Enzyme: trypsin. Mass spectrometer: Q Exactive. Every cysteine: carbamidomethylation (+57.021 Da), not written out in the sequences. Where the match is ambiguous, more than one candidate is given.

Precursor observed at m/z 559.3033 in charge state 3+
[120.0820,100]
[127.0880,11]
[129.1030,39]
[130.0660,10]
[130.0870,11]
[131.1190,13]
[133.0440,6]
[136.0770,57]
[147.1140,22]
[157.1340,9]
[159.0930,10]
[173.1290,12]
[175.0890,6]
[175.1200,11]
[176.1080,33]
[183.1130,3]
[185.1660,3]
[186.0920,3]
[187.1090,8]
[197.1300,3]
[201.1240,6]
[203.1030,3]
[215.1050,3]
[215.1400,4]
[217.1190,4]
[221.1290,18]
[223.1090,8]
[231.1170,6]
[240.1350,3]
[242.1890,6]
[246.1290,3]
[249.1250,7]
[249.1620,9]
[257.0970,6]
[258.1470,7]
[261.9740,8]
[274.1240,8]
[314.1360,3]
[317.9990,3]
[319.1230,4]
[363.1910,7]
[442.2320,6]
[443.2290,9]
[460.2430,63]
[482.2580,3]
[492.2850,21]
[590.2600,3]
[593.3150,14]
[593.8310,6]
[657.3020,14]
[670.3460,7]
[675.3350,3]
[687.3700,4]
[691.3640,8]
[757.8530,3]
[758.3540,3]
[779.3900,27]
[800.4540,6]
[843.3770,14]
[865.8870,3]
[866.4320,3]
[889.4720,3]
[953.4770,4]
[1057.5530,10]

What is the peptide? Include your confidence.
FTELKEQLQVPSEK
Posterior probability: 99%

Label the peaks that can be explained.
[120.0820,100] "immonium F"
[127.0880,11] "?"
[129.1030,39] "y1-18"
[130.0660,10] "y2-17(2+)"
[130.0870,11] "y1-17"
[131.1190,13] "?"
[133.0440,6] "?"
[136.0770,57] "?"
[147.1140,22] "y1"
[157.1340,9] "?"
[159.0930,10] "?"
[173.1290,12] "?"
[175.0890,6] "?"
[175.1200,11] "?"
[176.1080,33] "?"
[183.1130,3] "?"
[185.1660,3] "?"
[186.0920,3] "?"
[187.1090,8] "?"
[197.1300,3] "?"
[201.1240,6] "?"
[203.1030,3] "?"
[215.1050,3] "?"
[215.1400,4] "?"
[217.1190,4] "?"
[221.1290,18] "a2"
[223.1090,8] "?"
[231.1170,6] "b2-18"
[240.1350,3] "?"
[242.1890,6] "?"
[246.1290,3] "?"
[249.1250,7] "b2"
[249.1620,9] "?"
[257.0970,6] "?"
[258.1470,7] "y2-18"
[261.9740,8] "?"
[274.1240,8] "?"
[314.1360,3] "int. PSE"
[317.9990,3] "?"
[319.1230,4] "?"
[363.1910,7] "y3"
[442.2320,6] "y4-18"
[443.2290,9] "?"
[460.2430,63] "y4"
[482.2580,3] "?"
[492.2850,21] "?"
[590.2600,3] "?"
[593.3150,14] "?"
[593.8310,6] "?"
[657.3020,14] "?"
[670.3460,7] "y6-17"
[675.3350,3] "?"
[687.3700,4] "y6"
[691.3640,8] "?"
[757.8530,3] "?"
[758.3540,3] "?"
[779.3900,27] "?"
[800.4540,6] "y7"
[843.3770,14] "?"
[865.8870,3] "?"
[866.4320,3] "?"
[889.4720,3] "?"
[953.4770,4] "?"
[1057.5530,10] "y9"